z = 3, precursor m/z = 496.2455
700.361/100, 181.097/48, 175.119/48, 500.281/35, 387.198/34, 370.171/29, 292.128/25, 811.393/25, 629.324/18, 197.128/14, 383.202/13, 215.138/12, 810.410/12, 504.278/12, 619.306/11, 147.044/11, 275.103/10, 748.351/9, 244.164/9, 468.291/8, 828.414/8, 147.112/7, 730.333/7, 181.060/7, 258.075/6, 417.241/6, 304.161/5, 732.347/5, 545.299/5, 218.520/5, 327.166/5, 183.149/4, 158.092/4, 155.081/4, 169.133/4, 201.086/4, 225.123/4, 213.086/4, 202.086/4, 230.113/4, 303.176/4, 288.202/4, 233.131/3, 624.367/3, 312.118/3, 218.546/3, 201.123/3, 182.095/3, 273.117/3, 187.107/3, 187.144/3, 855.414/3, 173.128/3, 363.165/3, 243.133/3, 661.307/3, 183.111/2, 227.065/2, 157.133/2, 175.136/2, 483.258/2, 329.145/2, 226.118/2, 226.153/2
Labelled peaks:
175.12 → y1 +R
288.20 → y2 +I
417.24 → y3 +E
661.31 → y5 +ED
748.35 → y6 +S
158.09 → y1-NH3
730.33 → y6-H2O
Interpretation: RMKWHSEDEIR
Conf.: 90%
Mods: none
Molecular formula: C63H99N21O19S
Theoretical neutral mass: 1485.7147 Da
Matched intensity: 12%
Cleavages seen: 5 of 10
From protein: Nuclear RNA export factor 2 (NXF2, Q9GZY0)
Location: 88-98

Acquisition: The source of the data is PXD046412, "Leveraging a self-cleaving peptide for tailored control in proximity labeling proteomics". The sample originates from Homo sapiens. Conditions of this sample: material: cells; extract: streptavidin pull-down of biotinylated proteins. Proteolysis: trypsin. Source instrument: Q Exactive HF. The software merged each recognised isotope cluster into one peak at charge 1.